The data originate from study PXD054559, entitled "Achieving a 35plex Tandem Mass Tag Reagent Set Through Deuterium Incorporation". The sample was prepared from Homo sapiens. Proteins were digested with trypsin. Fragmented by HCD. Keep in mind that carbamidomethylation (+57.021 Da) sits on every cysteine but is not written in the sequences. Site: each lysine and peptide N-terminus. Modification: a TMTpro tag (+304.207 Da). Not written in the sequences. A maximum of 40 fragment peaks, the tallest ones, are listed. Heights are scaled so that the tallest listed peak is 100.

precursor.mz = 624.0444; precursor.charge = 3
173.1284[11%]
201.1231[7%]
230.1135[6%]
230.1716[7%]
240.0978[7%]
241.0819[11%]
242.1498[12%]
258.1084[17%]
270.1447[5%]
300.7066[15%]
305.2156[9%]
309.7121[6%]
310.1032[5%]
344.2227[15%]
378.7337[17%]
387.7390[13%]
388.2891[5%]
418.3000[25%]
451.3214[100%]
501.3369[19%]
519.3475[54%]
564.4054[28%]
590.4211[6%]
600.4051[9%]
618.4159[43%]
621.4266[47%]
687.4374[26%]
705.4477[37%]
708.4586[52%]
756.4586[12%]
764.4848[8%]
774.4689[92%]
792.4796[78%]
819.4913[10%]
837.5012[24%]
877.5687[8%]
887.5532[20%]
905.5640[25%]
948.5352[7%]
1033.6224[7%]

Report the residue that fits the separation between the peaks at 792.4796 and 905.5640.
Spacing 113.0844 -> leucine or isoleucine (L/I), residue mass 113.0841.

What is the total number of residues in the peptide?
A total of 12 residues.

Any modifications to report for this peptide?
No, none.

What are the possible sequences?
{"LTVSSLQESGLK": "near certain, 99%"}

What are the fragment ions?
[(451.3214, "y1"), (774.4689, "b5-H2O"), (792.4796, "b5"), (519.3475, "b2"), (708.4586, "y4"), (621.4266, "y3"), (618.4159, "b3"), (705.4477, "b4"), (564.4054, "y2"), (687.4374, "b4-H2O"), (418.3000, "b1"), (905.5640, "b6"), (837.5012, "y5"), (887.5532, "b6-H2O"), (501.3369, "b2-H2O"), (258.1084, "int. QE"), (242.1498, "int. LQ"), (173.1284, "int. TV-CO"), (819.4913, "y5-H2O"), (600.4051, "b3-H2O"), (305.2156, "intact tag"), (764.4848, "a5"), (877.5687, "a6"), (1033.6224, "b7"), (948.5352, "y6-NH3"), (201.1231, "int. TV"), (240.0978, "int. QE-H2O"), (590.4211, "a3"), (230.1135, "int. QE-CO")]

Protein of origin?
Filamin-A (FLNA, P21333), residues 2335 to 2346.

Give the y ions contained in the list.
y1, y2, y3, y4 and y5.

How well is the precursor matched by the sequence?
Calc. m/z 624.0429, error +2.4 ppm.

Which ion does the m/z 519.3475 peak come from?
The ion b2 accounts for m/z 519.3475: the first 2 residues (LT), charge 1+.